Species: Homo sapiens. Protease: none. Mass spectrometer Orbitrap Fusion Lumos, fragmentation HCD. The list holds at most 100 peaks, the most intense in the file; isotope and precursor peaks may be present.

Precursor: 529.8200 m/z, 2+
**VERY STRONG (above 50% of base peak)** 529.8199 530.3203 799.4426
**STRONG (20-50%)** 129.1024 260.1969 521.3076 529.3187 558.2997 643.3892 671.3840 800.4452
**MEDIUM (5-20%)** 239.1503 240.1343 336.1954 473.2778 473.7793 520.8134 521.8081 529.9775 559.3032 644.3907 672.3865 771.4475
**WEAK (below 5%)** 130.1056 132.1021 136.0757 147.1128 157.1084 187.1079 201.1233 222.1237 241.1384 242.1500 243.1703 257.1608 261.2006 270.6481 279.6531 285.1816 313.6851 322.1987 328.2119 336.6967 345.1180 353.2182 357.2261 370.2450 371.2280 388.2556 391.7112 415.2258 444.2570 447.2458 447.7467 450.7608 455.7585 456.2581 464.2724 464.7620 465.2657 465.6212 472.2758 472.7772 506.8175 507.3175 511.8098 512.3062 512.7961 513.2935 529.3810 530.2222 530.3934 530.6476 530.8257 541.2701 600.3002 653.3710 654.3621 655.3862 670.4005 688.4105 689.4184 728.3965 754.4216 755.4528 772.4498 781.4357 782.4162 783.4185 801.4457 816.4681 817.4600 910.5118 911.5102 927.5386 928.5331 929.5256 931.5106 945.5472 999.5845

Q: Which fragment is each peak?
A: precursor²⁺ (529.8199), b7 (799.4426), precursor²⁺ M+1 (530.3203), b6 (671.3840), b5 (558.2997), b7 M+1 (800.4452), y2 (260.1969), precursor-NH3²⁺ (521.3076), a6 (643.3892), a7 (771.4475), b6 M+1 (672.3865), precursor-NH3²⁺ M+1 (521.8081), precursor-H2O²⁺ (520.8134), b5 M+1 (559.3032), b6²⁺ (336.1954), a6 M+1 (644.3907), b8 (927.5386), a7 M+1 (772.4498), b7-NH3 (782.4162), y3-NH3 (371.2280), y3-H2O (370.2450), y2-NH3 (243.1703), y3 (388.2556), precursor²⁺ M+2 (530.8257), internal-QK (257.1608), b8-NH3²⁺ (455.7585), y2 M+1 (261.2006), b7 M+2 (801.4457), b4 (444.2570), b6-NH3 (654.3621), b8²⁺ (464.2724), b6²⁺ M+1 (336.6967), b8-NH3²⁺ M+1 (456.2581), y1 (132.1021), b7-NH3²⁺ (391.7112), b5-H2O²⁺ (270.6481), b7-NH3 M+1 (783.4185), b3 (357.2261), b5-NH3 (541.2701), internal-IQ (242.1500), b7-H2O (781.4357), b5²⁺ (279.6531), b8-NH3 (910.5118), b6-H2O (653.3710), internal-IS (201.1233), b8-NH3 M+1 (911.5102)

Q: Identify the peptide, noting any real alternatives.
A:
* RISSNIQKI - 99%

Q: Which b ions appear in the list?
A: b3, b4, b5, b6, b7 and b8.